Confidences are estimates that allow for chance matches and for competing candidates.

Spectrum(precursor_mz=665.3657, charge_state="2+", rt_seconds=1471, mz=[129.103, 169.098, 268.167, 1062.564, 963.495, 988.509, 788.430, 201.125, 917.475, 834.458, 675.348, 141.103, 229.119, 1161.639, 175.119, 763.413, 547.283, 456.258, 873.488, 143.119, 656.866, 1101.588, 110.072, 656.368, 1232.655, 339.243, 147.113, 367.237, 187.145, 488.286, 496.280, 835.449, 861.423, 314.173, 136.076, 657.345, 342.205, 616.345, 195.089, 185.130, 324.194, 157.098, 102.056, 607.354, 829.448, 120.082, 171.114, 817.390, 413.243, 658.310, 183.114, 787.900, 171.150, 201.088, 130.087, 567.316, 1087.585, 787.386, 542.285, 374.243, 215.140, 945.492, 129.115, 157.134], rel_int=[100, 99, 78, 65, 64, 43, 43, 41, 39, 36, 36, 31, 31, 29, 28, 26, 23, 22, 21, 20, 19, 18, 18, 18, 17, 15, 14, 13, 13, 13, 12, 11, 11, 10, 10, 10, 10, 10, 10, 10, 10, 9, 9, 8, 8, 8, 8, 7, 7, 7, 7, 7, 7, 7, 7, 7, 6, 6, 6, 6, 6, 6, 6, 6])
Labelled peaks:
y1	175.119
y5	547.283
y6	675.348
y7	788.430
y8	917.475
y9	988.509
y10	1101.588
b2	229.119
b3	342.205
b4	413.243
b5	542.285
y6-NH3	658.310
b3-H2O	324.194
a1	102.056
a2	201.125
int LAE	314.173
imm. R	129.115
Putative peptide: EVLAEIQGSEVR
How sure: highly likely, 90%
Calculated mass: 1328.6936 Da
Intensity explained: 28%
Bonds covered: 7 of 11
Protein: 4Fe-4S dicluster domain-containing protein (SAMN02745219_00970, A0A1M6DMA9)
Protein positions: 326-337
Observed mass: 1328.717 Da
Order not fixed by the main ion series: E1-V2, G8-V11

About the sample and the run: Sample conditions: material: cells; genotype: wild type; treatment: electron donor: methanol; dose: 20 mM; medium: sulfate basal medium with cobalt and vitamin B12; time: mid-exponential phase. Digested with trypsin. Tandem mass spectra were obtained on Orbitrap Exploris 480 by means of HCD fragmentation.